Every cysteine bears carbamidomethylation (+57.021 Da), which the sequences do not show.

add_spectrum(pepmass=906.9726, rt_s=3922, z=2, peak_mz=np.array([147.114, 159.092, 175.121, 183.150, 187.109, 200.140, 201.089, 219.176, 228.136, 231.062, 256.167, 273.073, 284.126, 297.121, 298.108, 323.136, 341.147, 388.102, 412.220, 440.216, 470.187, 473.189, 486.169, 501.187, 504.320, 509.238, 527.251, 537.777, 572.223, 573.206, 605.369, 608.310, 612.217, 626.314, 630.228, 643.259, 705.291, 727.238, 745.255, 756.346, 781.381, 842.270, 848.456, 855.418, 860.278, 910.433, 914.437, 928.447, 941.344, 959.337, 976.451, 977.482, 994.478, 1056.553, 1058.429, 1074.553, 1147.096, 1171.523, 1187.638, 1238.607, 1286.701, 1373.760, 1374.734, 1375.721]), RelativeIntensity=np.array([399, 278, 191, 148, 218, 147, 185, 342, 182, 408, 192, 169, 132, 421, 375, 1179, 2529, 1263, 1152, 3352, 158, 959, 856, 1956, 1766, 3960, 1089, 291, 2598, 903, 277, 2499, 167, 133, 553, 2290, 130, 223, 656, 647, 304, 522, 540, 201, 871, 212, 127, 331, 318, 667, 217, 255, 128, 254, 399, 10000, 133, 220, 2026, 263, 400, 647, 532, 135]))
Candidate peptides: {"[-17.0265]-QTQVSVLPEGGETPLFK": "confident, 99%"}
Modified residues: cyclisation to pyroglutamate on the N-terminus; Observed mass: 1811.931 Da; Residues the ladder does not order: Q1-Q3, P8-E9, G10-E12, P14-F16
Assignments: 147.11: y(1), 504.32: y(4), 605.37: y(5), 848.46: y(8), 1074.55: y(10), 537.78: y(10) 2+, 1187.64: y(11), 1286.70: y(12), 341.15: b(3), 440.22: b(4), 527.25: b(5), 626.31: b(6), 1056.55: y(10)-H2O, 323.14: b(3)-H2O, 509.24: b(5)-H2O, 608.31: b(6)-H2O, 412.22: a(4), 187.11: int VS, 200.14: int QV-CO, 228.14: int QV, 284.13: int PEG, 470.19: int PEGGE

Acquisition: Sample source (organism): Homo sapiens. Recorded for this sample: material: laser-microdissected glomeruli (FFPE kidney biopsy); clinical group: dense deposit disease. Proteins were cut into peptides with trypsin.